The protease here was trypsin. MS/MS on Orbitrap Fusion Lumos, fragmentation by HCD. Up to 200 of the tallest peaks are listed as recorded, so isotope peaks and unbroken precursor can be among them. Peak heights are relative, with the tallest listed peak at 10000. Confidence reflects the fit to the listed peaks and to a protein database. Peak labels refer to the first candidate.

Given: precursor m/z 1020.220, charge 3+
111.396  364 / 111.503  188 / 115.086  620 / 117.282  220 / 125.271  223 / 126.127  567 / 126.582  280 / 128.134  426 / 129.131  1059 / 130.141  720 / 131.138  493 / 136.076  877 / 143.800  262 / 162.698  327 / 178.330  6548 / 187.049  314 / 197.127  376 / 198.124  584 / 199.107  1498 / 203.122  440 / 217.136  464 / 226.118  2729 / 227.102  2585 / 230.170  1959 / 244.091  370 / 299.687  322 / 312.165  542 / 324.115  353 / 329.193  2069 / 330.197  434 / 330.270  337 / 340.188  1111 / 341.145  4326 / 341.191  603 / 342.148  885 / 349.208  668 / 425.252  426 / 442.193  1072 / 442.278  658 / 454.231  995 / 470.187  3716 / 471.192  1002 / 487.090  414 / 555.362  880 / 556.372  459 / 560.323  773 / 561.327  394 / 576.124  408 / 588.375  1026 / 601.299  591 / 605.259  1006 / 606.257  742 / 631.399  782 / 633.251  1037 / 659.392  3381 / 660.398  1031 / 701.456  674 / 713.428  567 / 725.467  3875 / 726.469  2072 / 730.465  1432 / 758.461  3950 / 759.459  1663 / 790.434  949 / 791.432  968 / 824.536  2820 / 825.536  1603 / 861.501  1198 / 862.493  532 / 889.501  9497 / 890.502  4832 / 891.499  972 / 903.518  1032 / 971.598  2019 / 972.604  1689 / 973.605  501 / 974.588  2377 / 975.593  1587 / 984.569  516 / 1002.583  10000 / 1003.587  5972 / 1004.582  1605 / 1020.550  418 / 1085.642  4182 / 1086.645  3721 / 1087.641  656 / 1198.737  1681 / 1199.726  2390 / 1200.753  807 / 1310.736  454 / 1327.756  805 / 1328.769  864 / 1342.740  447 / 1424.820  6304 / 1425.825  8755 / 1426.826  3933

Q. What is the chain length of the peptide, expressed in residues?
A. 25 residues long.

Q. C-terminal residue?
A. It is arginine (R).

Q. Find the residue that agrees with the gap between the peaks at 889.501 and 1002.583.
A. Delta = 113.082; match: leucine or isoleucine (L/I) (residue mass 113.084).

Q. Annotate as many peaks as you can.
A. 126.127 reporter, 128.134 reporter, 129.131 reporter, 130.141 reporter, 131.138 reporter, 136.076 imm. Y, 198.124 int(PQ-CO), 199.107 int(PE-CO), 226.118 int(PQ), 227.102 int(PE), 230.170 cleaved tag, 244.091 int(QD), 312.165 y3-NH3, 329.193 y3, 330.197 y3 13C, 340.188 int(PEI), 341.145 int(PQD), 342.148 int(PQD) 13C, 425.252 y4-NH3, 442.278 y4, 454.231 int(IPQD), 470.187 int(PQDE), 471.192 int(PQDE) 13C, 555.362 y5, 560.323 int(SDK[+229.1629]), 561.327 int(SDK[+229.1629]) 13C, 588.375 int(K[+229.1629]VM), 601.299 int(PEINF), 631.399 a4, 633.251 int(PQDEY), 659.392 b4, 660.398 b4 13C, 701.456 int(K[+229.1629]VMI), 725.467 y7, 726.469 y7 13C, 730.465 a5, 758.461 b5, 759.459 b5 13C, 824.536 y8, 825.536 y8 13C, 861.501 a6, 889.501 b6, 890.502 b6 13C, 891.499 b6 13C2, 971.598 y9, 972.604 y9 13C, 973.605 y9 13C2, 974.588 a7, 975.593 a7 13C, 984.569 b7-H2O, 1002.583 b7, 1003.587 b7 13C, 1004.582 b7 13C2, 1085.642 y10, 1086.645 y10 13C, 1087.641 y10 13C2, 1198.737 y11, 1310.736 y12-NH3, 1424.820 y13, 1425.825 y13 13C, 1426.826 y13 13C2

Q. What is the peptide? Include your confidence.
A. VSDK[+229.1629]VMIPQDEYPEINFVGLLIGPR - 99%

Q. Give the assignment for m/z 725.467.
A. Ion y7 is the peak at m/z 725.467: the last 7 residues (GLLIGPR), charge 1+.

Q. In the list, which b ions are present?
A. b4, b5, b6 and b7.

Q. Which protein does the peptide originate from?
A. Splicing factor 1 (SF1, Q15637), residues 136 to 160.